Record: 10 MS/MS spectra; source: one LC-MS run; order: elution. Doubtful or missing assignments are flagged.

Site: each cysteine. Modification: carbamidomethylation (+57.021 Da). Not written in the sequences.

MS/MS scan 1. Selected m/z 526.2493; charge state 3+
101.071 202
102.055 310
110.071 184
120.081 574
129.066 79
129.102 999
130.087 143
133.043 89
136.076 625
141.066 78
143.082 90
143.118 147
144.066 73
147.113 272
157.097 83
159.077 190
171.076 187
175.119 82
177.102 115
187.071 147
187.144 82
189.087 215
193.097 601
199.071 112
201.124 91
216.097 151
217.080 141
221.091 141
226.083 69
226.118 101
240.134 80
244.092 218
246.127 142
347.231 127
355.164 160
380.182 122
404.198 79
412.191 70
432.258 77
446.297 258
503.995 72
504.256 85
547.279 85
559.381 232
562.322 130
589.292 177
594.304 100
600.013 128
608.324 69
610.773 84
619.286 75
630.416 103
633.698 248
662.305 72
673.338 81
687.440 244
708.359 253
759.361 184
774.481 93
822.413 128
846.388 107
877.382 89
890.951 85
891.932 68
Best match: GENEEEDSGAIVTVK
Chance of being right: 0.99
Fragment matches:
- y1-H2O, 129.102
- E immonium, 102.055
- y1, 147.113
- y4, 446.297
- y7, 687.440
- y5, 559.381
- a2, 159.077
- b2, 187.071
- y1-NH3, 130.087
- y3, 347.231
- y6, 630.416

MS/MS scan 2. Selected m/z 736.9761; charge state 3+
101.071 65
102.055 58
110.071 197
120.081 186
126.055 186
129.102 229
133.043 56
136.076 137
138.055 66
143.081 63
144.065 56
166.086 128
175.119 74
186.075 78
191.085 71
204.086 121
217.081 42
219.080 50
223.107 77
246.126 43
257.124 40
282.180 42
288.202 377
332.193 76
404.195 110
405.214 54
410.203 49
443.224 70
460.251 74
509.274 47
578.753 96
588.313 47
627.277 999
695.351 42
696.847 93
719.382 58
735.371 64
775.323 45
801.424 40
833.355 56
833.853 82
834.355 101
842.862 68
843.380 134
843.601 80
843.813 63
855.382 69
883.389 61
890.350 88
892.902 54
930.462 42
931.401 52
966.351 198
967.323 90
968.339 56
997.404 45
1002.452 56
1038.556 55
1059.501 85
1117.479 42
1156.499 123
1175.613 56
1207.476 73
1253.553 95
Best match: GQCRCLDTTDFCYKPCK
Chance of being right: 0.90
Fragment matches:
- y1-H2O, 129.102
- F immonium, 120.081
- Y immonium, 136.076
- y3, 404.195
- b7, 890.350
- b10, 1207.476
- y6, 855.382
- Q immonium, 101.071
- C(cam) immonium, 133.043
- y7, 1002.452
- b6, 775.323
- y8, 1117.479
- y5, 695.351

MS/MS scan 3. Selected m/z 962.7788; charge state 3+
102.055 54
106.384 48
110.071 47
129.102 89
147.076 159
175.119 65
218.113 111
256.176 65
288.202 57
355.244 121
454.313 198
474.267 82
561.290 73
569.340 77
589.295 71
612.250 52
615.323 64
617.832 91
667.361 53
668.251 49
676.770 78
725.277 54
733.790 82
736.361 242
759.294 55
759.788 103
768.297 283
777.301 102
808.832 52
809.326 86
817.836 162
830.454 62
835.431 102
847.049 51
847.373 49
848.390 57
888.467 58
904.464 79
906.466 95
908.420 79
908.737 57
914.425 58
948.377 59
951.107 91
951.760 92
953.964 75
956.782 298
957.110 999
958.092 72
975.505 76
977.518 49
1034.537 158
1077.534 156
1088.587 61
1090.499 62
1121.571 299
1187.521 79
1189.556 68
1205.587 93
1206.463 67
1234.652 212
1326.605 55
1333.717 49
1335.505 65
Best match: QGQHQQEEEEEGGSVLSGFSKHFLAQ
Chance of being right: 0.99
Fragment matches:
- precursor-NH3+++, 957.110
- y10, 1121.571
- precursor-H2O+++, 956.782
- b14-H2O++, 768.297
- y11, 1234.652
- b15-H2O++, 817.836
- y1, 147.076
- y9, 1034.537
- y2, 218.113
- b14++, 777.301
- y11++, 617.832
- b13++, 733.790
- b11++, 676.770
- y10++, 561.290
- b10-NH3, 1206.463
- b11-NH3, 1335.505
- y5, 615.323
- y7, 830.454
- y20++, 1090.499
- b8-NH3, 948.377
- b24-NH3++, 1326.605
- b13-NH3++, 725.277
- E immonium, 102.055
- y12++, 667.361
- b10++, 612.250
- b11-NH3++, 668.251
- y12, 1333.717
- y8, 977.518
- H immonium, 110.071

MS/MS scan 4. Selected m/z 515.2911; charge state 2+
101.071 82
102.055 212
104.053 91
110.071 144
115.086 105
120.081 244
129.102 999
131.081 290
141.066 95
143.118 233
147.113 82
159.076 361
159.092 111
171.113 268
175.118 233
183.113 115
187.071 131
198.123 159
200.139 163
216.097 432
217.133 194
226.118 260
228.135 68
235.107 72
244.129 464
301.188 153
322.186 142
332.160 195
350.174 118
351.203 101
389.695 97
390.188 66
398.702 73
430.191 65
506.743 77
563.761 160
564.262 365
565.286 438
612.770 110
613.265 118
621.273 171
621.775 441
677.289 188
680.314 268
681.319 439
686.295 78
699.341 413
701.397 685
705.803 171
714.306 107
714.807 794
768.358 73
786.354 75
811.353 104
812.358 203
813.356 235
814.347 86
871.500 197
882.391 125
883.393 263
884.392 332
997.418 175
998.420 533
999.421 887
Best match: ASGLPWTVAK
Chance of being right: 0.50
Lower-ranked matches: SAGLPWSLAK, probability 0.10
More than one sequence is compatible with the scan.
Fragment matches, assuming the first:
- y1-H2O, 129.102
- y6, 701.397
- b3, 216.097
- b2, 159.076
- a2, 131.081
- y8, 871.500
- y2-H2O, 200.139
- W immonium, 159.092
- y6++, 351.203
- b2-H2O, 141.066
- y1, 147.113

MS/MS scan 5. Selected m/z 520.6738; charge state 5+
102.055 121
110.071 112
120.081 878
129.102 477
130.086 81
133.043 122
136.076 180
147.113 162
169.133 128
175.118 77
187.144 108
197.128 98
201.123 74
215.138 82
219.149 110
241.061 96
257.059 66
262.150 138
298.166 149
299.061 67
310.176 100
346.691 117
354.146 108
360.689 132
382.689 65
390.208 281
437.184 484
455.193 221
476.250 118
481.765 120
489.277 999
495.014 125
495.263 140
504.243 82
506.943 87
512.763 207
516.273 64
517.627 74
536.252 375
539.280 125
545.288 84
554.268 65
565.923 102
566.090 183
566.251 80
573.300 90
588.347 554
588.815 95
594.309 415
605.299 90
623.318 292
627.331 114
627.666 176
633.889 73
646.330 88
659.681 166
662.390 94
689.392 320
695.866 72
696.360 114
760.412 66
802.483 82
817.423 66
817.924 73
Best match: FKAEFPIFDKVDVNGDNAAPLYK as its M+1 isotope
Chance of being right: 0.75
Lower-ranked matches: FKAEFPIFDKVDVN(+0.98)GDNAAPLYK, probability 0.10
The extra dalton could be deamidation or an isotope peak.
Fragment matches, assuming the first:
- F immonium, 120.081
- y1-H2O, 129.102
- b5, 623.318
- Y immonium, 136.076
- y1, 147.113
- b6++, 360.689
- E immonium, 102.055
- b8-H2O++, 481.765
- b4, 476.250
- y2, 310.176
- y6, 662.390
- y1-NH3, 130.086
- b14-NH3++ iso1, 817.924
- b14-NH3++, 817.423

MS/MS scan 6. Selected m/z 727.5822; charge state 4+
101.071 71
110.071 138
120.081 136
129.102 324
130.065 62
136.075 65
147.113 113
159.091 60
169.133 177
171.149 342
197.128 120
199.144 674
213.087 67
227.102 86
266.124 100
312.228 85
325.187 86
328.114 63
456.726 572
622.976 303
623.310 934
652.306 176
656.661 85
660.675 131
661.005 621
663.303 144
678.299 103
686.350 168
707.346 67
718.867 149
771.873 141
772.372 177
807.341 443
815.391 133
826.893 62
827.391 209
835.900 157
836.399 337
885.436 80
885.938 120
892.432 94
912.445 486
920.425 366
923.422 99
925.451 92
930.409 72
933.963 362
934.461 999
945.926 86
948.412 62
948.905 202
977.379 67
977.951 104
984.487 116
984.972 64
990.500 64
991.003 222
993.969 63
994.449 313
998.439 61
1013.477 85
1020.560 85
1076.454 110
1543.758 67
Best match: AGHPEWELPDDAGKYN(+0.98)DVPESTGFFK
Chance of being right: 0.75
Fragment matches:
- y8++, 456.726
- y8, 912.445
- b7, 807.341
- b8, 920.425
- y1-H2O, 129.102
- y18++, 994.449
- b17++, 948.905
- y6, 686.350
- y18+++, 663.303
- H immonium, 110.071
- F immonium, 120.081
- y7, 815.391
- y1, 147.113
- b6, 678.299
- b3, 266.124
- a8, 892.432
- y17++, 945.926
- a2, 101.071
- Y immonium, 136.075
- int. PDD, 328.114
- b18++, 998.439
- W immonium, 159.091

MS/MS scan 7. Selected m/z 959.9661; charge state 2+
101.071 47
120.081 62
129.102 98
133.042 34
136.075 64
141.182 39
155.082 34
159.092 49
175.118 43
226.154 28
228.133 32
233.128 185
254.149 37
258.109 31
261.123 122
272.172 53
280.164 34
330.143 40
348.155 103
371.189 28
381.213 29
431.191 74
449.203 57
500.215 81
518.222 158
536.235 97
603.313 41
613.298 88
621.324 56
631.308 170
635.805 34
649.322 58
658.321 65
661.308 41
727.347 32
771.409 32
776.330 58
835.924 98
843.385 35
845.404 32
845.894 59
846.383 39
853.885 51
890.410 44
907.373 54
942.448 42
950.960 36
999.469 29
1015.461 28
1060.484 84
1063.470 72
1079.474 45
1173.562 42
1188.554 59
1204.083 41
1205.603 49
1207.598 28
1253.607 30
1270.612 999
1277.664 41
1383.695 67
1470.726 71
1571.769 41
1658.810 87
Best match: PYSTSIPICEINYSFK
Chance of being right: 0.99
Fragment matches:
- y10, 1270.612
- a2, 233.128
- b6-H2O, 631.308
- b5-H2O, 518.222
- b2, 261.123
- b3, 348.155
- y1-H2O, 129.102
- b5, 536.235
- int. PICEI, 613.298
- y14, 1658.810
- y8, 1060.484
- int. PICE, 500.215
- b4-H2O, 431.191
- y12, 1470.726
- y11, 1383.695
- y5, 658.321
- Y immonium, 136.075
- F immonium, 120.081
- b6, 649.322
- b4, 449.203
- a6, 621.324
- y9, 1173.562
- y13, 1571.769
- b3-H2O, 330.143
- precursor-H2O++, 950.960
- C(cam) immonium, 133.042
- y10++, 635.805
- int. IN, 228.133
- y6, 771.409
- y12-NH3++, 727.347
- y3, 381.213

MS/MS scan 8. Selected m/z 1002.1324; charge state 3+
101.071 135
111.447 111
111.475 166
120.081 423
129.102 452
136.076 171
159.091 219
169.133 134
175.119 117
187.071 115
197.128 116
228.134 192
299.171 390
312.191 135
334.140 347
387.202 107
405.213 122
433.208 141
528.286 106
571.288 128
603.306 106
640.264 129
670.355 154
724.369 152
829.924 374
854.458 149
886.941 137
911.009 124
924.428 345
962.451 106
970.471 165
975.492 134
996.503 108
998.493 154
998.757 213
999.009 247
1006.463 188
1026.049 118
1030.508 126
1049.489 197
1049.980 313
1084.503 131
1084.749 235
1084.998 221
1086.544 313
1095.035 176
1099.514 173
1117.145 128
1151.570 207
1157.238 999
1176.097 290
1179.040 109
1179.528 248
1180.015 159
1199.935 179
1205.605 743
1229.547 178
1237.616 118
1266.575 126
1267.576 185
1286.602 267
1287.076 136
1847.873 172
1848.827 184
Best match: EGFVLTCVSYPTADCVIETHKEGDLY as its M+1 isotope
Chance of being right: 0.90
Fragment matches:
- F immonium, 120.081
- b3, 334.140
- y16++, 924.428
- y18++, 1049.489
- y21++, 1229.547
- y16, 1847.873
- Y immonium, 136.076
- b4, 433.208
- a4, 405.213
- b2, 187.071
- y20++, 1179.040
- y8, 962.451
- b5-H2O, 528.286

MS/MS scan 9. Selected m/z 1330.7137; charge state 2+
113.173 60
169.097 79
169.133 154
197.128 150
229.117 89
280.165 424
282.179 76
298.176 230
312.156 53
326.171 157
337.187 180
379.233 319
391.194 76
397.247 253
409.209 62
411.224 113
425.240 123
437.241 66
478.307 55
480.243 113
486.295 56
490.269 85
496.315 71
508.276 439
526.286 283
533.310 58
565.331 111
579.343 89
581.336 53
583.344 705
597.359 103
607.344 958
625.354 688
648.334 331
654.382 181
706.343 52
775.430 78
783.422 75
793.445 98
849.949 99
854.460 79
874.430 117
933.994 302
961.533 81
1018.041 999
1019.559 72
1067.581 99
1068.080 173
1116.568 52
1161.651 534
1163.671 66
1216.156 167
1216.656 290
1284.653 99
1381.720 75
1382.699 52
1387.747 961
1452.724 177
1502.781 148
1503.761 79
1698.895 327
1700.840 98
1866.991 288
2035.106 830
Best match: VEPVTVPAPAPVDPEPPLAEAPPLEK as its M+1 isotope
Chance of being right: 0.99
Fragment matches:
- y20++, 1018.041
- y13, 1387.747
- b6-H2O, 607.344
- y5, 583.344
- b6, 625.354
- y11, 1161.651
- b5-H2O, 508.276
- y16, 1698.895
- int. PPLA, 379.233
- y18++, 933.994
- y24++ iso1, 1216.656
- y18, 1866.991
- b5, 526.286
- a4, 397.247
- a3, 298.176
- y6, 654.382
- int. PAPA, 337.187
- y21++ iso1, 1068.080
- y24++, 1216.156
- b3, 326.171
- int. PV-CO, 169.133
- int. PV, 197.128
- y14, 1502.781
- b4, 425.240
- int. PAPVD, 480.243
- int. PLAE, 411.224
- y5-H2O, 565.331
- a6, 597.359
- y21++, 1067.581
- y16++, 849.949
- b8, 793.445
- b2, 229.117
- b10, 961.533
- int. PA, 169.097
- y8, 854.460
- b8-H2O, 775.430
- int. PLA, 282.179
- y7, 783.422
- int. EPPL, 437.241
- int. PVDP, 409.209
- int. PAPAPV, 533.310
- y4, 486.295
- int. PVD, 312.156

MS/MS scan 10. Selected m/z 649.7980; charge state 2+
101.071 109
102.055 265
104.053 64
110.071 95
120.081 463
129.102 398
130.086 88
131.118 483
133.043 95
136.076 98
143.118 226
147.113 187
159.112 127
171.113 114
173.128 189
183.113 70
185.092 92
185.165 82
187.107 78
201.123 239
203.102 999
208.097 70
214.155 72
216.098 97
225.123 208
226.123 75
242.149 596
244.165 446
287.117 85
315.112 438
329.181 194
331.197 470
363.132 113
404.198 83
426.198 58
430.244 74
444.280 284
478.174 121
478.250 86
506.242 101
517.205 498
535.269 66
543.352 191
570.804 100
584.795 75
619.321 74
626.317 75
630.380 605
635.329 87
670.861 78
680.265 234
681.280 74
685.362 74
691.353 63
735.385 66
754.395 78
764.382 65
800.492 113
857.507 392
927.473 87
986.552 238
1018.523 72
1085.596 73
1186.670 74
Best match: GIFGMIYPGCPS
Chance of being right: 0.99
Fragment matches:
- y2, 203.102
- y5, 517.205
- F immonium, 120.081
- int. PGC, 315.112
- y6, 680.265
- a2, 143.118
- int. YPGC, 478.174
- b2, 171.113
- y3, 363.132
- b5, 506.242
- Y immonium, 136.076
- C(cam) immonium, 133.043
- y2-H2O, 185.092
- b6, 619.321
- b7-H2O, 764.382
- M immonium, 104.053

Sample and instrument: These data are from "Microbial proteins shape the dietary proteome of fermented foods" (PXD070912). Recorded for this sample: material: tempeh; extract: SDS lysate, S-Trap tryptic peptides. Cleaved with trypsin. Acquisition details: instrument Orbitrap Exploris 480, fragmentation HCD.